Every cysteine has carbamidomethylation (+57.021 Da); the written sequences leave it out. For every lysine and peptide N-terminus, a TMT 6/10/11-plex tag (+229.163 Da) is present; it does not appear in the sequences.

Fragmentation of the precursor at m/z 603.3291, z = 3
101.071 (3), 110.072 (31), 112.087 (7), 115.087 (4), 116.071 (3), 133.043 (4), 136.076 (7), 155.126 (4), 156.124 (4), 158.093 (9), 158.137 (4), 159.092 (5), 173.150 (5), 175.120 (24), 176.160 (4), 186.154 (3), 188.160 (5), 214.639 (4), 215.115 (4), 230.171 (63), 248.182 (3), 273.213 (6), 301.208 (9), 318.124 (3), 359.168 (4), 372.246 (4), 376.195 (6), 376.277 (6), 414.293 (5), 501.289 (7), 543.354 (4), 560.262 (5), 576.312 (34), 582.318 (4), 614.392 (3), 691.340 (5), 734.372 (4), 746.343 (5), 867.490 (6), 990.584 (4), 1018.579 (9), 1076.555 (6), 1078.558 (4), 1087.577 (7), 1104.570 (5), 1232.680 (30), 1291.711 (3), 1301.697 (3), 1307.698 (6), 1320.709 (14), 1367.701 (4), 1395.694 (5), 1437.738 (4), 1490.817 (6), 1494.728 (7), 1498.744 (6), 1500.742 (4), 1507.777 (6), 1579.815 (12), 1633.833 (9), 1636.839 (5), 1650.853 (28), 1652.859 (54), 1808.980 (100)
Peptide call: AAECKVDSIGSGR, probability 0.99
Chemical formula: C69[13C]8H132N20[15N]2O25S; Precursor error: -0.5 ppm; Explained intensity: 37%; Organism: Homo sapiens; Neutral mass: 1806.965 Da
Marked peaks:
ion	m/z
imm(R-NH3)	112.087
imm(C(cam))	133.043
y1-NH3	158.093
y1	175.120
y2-NH3	215.115
intact tag	230.171
a1	273.213
b1	301.208
y4-NH3	359.168
b2	372.246
y4	376.195
b3	501.289
y6	576.312
y7	691.340
a5	990.584
b5	1018.579
b7	1232.680
b8-H2O	1301.697
y10	1307.698
y12	1507.777

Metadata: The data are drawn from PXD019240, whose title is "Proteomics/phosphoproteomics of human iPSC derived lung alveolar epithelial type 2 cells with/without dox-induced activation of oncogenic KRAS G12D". Sample species: Homo sapiens. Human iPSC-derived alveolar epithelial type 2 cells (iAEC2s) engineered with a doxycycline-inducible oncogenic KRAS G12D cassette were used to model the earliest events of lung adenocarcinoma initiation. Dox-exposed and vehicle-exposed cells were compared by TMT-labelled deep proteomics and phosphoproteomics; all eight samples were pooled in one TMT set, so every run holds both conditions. Sample conditions: strain: iPSC line with NKX2-1 GFP and SFTPC tdTomato reporters; material: iPSC-derived alveolar epithelial type 2 cells; genotype: doxycycline-inducible KRAS G12D in AAVS1; extract: whole proteome; tmt mix: doxycycline vs vehicle. The digesting enzyme was trypsin. The instrument in this experiment was Q Exactive HF-X. Fragment peaks have been charge-reduced to 1+ wherever their charge could be determined.